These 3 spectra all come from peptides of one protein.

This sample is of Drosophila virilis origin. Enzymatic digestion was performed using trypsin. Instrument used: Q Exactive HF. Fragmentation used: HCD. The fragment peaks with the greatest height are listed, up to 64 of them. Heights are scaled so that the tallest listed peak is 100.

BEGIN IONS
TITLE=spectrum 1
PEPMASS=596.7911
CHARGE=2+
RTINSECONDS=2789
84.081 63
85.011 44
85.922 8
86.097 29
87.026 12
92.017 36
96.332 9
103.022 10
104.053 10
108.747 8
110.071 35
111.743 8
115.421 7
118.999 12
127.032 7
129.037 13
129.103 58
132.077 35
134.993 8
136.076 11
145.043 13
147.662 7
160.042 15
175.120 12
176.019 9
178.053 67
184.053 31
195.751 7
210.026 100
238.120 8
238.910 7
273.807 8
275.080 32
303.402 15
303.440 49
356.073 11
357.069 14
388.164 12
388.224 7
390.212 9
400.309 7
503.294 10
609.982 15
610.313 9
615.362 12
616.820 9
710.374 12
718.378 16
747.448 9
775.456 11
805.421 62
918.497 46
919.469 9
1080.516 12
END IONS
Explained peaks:
805.421 y7
918.497 y8
275.080 b2
86.097 imm L/I
718.378 y6
388.164 b3
175.120 y1
503.294 y4
390.212 y3
Candidate peptides:
1. NC[Carbamidomethyl]LSSQLSQR - 99%

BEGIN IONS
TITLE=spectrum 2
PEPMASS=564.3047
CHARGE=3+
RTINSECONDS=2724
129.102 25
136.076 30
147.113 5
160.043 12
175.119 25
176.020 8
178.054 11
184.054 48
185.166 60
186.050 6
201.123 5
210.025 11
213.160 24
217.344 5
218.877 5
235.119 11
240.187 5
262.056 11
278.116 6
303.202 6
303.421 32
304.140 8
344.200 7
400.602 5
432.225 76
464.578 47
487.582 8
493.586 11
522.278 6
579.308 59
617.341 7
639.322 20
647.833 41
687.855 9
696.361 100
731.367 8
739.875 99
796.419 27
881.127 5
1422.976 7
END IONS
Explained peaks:
696.361 y11^2
739.875 y12^2
185.166 a2
579.308 y9^2
464.578 y11^3
647.833 y10^2
796.419 y13^2
175.119 y1
213.160 b2
639.322 y10-NH3^2
493.586 y12^3
235.119 internal PH
687.855 y11-NH3^2
731.367 y12-NH3^2
344.200 y5^2
522.278 y8^2
201.123 internal LS
Candidate peptides:
1. VLSPHNNIEINRER - 99%

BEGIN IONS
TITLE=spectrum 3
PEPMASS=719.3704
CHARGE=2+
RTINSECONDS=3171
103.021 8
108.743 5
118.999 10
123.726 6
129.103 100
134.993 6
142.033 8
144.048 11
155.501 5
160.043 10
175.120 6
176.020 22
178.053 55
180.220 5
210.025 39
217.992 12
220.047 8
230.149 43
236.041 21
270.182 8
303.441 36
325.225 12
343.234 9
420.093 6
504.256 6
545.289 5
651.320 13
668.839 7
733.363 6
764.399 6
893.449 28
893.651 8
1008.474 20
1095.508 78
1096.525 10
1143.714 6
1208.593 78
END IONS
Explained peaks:
1095.508 y9
1208.593 y10
230.149 b2
893.449 y7
1008.474 y8
651.320 y5
325.225 b3-H2O
343.234 b3
668.839 y11^2
764.399 y6
504.256 y4
175.120 y1
545.289 b5
Candidate peptides:
1. TKLSDELFQSNR - 99%

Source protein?
Guanylate kinase-associated protein mars (Dvir\GJ19758, B4MCM0).

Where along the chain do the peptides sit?
VLSPHNNIEINRER (5-18), TKLSDELFQSNR (24-35), NCLSSQLSQR (287-296).

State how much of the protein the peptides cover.
36 of 1139 residues; coverage 3%.